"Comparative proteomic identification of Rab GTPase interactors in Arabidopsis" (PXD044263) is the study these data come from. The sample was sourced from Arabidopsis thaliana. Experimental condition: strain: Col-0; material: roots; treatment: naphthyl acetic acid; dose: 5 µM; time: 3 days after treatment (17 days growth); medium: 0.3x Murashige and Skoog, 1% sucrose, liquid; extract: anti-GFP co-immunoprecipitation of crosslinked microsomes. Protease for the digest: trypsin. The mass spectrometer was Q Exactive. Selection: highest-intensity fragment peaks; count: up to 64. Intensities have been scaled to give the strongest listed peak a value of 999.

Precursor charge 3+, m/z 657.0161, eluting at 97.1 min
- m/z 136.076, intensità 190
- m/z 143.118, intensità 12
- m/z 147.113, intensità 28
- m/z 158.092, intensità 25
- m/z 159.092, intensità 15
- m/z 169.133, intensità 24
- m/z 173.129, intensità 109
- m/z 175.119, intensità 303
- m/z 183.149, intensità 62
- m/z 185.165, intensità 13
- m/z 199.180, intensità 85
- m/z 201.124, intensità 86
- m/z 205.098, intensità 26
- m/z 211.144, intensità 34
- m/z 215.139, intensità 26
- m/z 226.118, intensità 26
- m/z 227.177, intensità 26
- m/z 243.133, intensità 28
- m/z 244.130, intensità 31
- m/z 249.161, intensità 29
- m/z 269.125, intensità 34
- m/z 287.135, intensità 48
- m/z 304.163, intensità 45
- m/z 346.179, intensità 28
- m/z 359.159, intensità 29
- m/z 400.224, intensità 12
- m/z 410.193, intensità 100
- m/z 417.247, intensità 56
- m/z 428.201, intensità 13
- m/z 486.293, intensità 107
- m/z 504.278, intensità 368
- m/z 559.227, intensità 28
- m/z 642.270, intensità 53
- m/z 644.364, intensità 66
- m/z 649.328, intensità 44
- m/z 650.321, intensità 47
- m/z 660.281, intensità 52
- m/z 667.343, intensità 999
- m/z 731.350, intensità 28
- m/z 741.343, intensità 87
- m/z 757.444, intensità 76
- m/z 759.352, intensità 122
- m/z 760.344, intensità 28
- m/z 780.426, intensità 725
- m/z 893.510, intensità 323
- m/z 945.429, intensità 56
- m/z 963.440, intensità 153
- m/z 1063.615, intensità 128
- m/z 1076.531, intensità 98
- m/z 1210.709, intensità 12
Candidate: DKDAETVFGLLIYSLER, probability 99%
Molecular formula: C89H141N21O29
Calculated monoisotopic mass: 1968.0204 Da
Precursor error: +3.1 ppm
Explained intensity: 86%
Backbone bonds with an ion: 13 of 16
Labelled peaks: y1 +R 175.119, y2 +E 304.163, y3 +L 417.247, y4 +S 504.278, y5 +Y 667.343, y6 +I 780.426, y7 +L 893.510, y9 +GL 1063.615, b2 +DK 244.130, b3 +D 359.159, b6 +AET 660.281, b7 +V 759.352, b9 +FG 963.440, b10 +L 1076.531, y1-NH3 158.092, y2-NH3 287.135, y3-NH3 400.224, y5-H2O 649.328, y5-NH3 650.321, b2-H2O 226.118, b6-H2O 642.270, b7-H2O 741.343, b9-H2O 945.429, TV-CO internal 173.129, LL-CO internal 199.180, TV internal 201.124, FG internal 205.098, LE-CO internal 215.139, LL internal 227.177, LE internal 243.133, Imm-Y 136.076